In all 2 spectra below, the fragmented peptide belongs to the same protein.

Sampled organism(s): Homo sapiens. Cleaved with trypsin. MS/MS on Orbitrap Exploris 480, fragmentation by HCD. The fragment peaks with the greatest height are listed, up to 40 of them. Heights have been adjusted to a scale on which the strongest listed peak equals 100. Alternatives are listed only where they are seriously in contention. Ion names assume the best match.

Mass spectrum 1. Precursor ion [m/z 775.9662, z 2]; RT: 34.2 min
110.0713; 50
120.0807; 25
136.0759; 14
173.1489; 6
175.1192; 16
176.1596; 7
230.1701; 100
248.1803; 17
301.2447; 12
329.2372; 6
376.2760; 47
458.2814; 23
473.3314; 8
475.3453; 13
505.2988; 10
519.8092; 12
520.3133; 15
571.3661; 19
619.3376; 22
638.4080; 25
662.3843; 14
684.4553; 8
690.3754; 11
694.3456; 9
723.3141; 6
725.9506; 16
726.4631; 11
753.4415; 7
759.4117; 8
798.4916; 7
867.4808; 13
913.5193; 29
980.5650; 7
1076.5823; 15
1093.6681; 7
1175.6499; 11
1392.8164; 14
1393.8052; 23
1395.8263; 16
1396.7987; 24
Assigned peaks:
376.2760  y1+
475.3453  y2+
638.4080  y3+
753.4415  y4+
867.4808  y5+
980.5650  y6+
458.2814  b1+
571.3661  b2+
684.4553  b3+
798.4916  b4+
913.5193  b5+
1076.5823  b6+
1175.6499  b7+
136.0759  immonium Y
230.1701  intact tag
Best hit: (tmt)-K(succ)LINDYVK(tmt), 90%

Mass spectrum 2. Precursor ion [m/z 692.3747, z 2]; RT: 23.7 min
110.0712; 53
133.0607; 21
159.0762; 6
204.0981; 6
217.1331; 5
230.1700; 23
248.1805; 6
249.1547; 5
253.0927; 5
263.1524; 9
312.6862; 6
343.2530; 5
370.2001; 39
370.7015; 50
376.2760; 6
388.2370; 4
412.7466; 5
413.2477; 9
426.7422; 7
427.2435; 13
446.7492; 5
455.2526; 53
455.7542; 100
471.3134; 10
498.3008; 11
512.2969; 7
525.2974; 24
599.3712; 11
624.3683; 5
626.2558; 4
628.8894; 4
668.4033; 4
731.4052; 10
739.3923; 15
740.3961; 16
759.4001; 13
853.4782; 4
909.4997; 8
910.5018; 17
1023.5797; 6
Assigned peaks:
133.0607  y1+
204.0981  y2+
388.2370  b2+
525.2974  b3+
624.3683  b4+
739.3923  b5+
426.7422  b6++
909.4997  b7+
455.2526  b7++
110.0712  immonium H
230.1700  intact tag
Best hit: (tmt)-GTHVDLGLASAN, 99%

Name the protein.
Alpha-1-antichymotrypsin (SERPINA3, P01011).

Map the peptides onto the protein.
GTHVDLGLASAN (42-53), KLINDYVK (178-185).

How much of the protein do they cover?
20 of 423 residues (5%).